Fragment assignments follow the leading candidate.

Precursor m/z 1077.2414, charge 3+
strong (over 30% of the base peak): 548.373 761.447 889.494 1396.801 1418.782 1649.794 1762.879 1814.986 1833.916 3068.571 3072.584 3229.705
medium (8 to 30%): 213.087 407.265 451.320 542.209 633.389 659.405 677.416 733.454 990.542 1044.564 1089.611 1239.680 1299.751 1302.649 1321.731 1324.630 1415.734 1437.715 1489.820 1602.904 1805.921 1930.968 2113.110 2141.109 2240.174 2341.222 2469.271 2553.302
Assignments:
y1 +K[TMTpro]: 451.320
y2 +P: 548.373
y3 +E: 677.416
y5 +PD: 889.494
y6 +T: 990.542
y7 +V: 1089.611
y9 +PL: 1299.751
y10 +P: 1396.801
y14: 1814.986
y20: 2469.271
b4: 633.389
b5 +Q: 761.447
b8 +PGE: 1044.564
b10 +EE: 1302.649
b11 +L: 1415.734
b13 +PD[Cation:Na]: 1649.794
b14 +I: 1762.879
b15 +A: 1833.916
b16 +P: 1930.968
b18 +PL: 2141.109
b19 +V: 2240.174
b20 +T: 2341.222
b22 +PD: 2553.302
y3-18: 659.405
a5: 733.454
a15: 1805.921
a18: 2113.110
p: 3229.705
int(PD): 213.087
int(PPLV): 407.265
int(PGEEE): 542.209
Sequence: [TMTpro]-GTGLQPGEEELPDIAPPLVTPDEPK[TMTpro] and a sodium ion in place of a proton (+21.982 Da), position not fixed by the fragments (90%)
From protein: Ubiquitin carboxyl-terminal hydrolase (Usp5, A6ILL7) | Residues: 604-628 | Species: Rattus norvegicus | Measured neutral mass: 3228.702 Da

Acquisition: The sample is from Rattus norvegicus. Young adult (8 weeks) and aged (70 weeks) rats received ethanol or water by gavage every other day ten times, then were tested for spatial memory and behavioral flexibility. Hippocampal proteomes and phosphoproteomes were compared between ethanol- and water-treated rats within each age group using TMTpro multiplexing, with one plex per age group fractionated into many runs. The sample: material: hippocampus; time: aged (70 weeks old at start); tmt mix: ethanol gavage and water gavage rats; fraction: 15. Proteolysis: trypsin. Data acquired on Q Exactive HF.